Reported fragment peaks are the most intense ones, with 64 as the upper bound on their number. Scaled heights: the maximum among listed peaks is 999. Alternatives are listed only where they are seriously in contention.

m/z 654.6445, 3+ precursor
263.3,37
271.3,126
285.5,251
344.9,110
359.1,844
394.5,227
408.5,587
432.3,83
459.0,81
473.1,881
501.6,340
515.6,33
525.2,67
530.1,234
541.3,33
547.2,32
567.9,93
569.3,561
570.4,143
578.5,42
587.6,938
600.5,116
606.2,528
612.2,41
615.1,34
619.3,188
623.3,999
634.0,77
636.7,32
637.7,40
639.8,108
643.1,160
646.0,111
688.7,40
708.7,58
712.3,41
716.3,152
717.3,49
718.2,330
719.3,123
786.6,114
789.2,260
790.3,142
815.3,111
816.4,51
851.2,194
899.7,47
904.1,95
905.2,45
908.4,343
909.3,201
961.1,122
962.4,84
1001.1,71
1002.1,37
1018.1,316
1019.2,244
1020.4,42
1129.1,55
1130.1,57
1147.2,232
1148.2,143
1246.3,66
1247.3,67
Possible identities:
* (tmt)-TTHFVEGGDAGNREDQ - 99%
Mods: a TMT 6/10/11-plex tag on the N-terminus
Elemental formula: C78[13C]4H125N24[15N]O31
Matched intensity: 81%
Backbone bonds with an ion: 13 of 15
Specificity: one end was not made by the enzyme
Residues the ladder does not order: T1-T2, G11-N12
Fragment ions:
547.2 → y_4
718.2 → y_6
789.2 → y_7
904.1 → y_8
961.1 → y_9
1018.1 → y_10
1147.2 → y_11
1246.3 → y_12
432.3 → b_2
569.3 → b_3
285.5 → b_3^2+
716.3 → b_4
359.1 → b_4^2+
815.3 → b_5
408.5 → b_5^2+
473.1 → b_6^2+
501.6 → b_7^2+
587.6 → b_9^2+
623.3 → b_10^2+
786.6 → b_13^2+
851.2 → b_14^2+
567.9 → b_14^3+
908.4 → b_15^2+
606.2 → b_15^3+
643.1 → y_5-18
541.3 → a_3
530.1 → y_4-17 or b_8^2+
570.4 → b_3 iso1
717.3 → b_4 iso1
719.3 → y_6 iso1
790.3 → y_7 iso1
905.2 → y_8 iso1
1019.2 → y_10 iso1
1148.2 → y_11 iso1

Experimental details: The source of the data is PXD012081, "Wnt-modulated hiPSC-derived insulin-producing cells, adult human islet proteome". Organism of origin: Homo sapiens. Conditions of this sample: run type: fraction series; material: hiPSC-derived pancreatic endocrine cells and adult pancreatic islets (mixed in TMT pool); extract: basic pH reversed-phase peptide fraction. Digestion enzyme: trypsin. The instrument in this experiment was Orbitrap Fusion; ions were fragmented by CID. MS2 resolution: low (0.5 m/z tolerance).